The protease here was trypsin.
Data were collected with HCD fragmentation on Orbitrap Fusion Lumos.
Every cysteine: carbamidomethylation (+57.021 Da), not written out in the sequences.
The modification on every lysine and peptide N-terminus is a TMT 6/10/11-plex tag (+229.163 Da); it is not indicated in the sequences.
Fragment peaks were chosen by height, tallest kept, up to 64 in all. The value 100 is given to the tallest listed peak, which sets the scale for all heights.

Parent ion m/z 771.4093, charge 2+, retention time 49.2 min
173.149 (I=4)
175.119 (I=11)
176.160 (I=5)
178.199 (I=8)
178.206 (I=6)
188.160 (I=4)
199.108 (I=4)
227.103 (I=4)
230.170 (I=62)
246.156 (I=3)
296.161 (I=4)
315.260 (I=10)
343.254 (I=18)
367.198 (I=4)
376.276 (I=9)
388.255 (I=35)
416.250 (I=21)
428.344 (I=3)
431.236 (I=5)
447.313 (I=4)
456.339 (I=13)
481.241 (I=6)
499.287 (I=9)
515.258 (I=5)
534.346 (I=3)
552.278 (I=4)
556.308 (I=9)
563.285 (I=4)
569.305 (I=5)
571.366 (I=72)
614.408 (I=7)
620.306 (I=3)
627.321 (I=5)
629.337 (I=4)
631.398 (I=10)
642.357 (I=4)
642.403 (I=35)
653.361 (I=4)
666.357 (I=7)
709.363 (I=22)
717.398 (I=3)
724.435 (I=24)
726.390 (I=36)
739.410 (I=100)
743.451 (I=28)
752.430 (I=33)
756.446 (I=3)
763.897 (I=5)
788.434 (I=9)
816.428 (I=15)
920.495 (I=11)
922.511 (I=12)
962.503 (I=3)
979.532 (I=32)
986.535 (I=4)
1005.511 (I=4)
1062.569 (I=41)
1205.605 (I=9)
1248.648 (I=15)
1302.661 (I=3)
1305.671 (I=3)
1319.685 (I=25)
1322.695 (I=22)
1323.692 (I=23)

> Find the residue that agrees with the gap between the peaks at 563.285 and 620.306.
Here the gap is 57.021, a match for glycine (G) with its residue mass of 57.021.

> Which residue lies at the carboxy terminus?
Arginine, symbol R.

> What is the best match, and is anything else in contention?
#1 WM[Oxidation]GPVPPTANAR	very strong, 99%

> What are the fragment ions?
175.119 y1
246.156 y2
431.236 y4
629.337 y6
726.390 y7
922.511 y9
979.532 y10
416.250 b1
563.285 b2
620.306 b3
816.428 b5
515.258 y5-NH3
709.363 y7-NH3
962.503 y10-NH3
1062.569 y11-CH4SO
499.287 b2-CH4SO
556.308 b3-CH4SO
653.361 b4-CH4SO
752.430 b5-CH4SO
388.255 a1
788.434 a5
739.410 prec-CH4SO++
296.161 int. PPT
367.198 int. PPTA
481.241 int. PPTAN
552.278 int. PPTANA
230.170 cleaved tag

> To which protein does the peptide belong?
Glutathione S-transferase kappa 1 (Gstk1, Q9DCM2), residues 214 to 225.

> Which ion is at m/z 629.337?
What appears at m/z 629.337 is y6, namely the last 6 residues (PTANAR), charge 1+.

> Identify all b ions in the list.
b1, b2, b3 and b5.

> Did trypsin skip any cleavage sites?
No.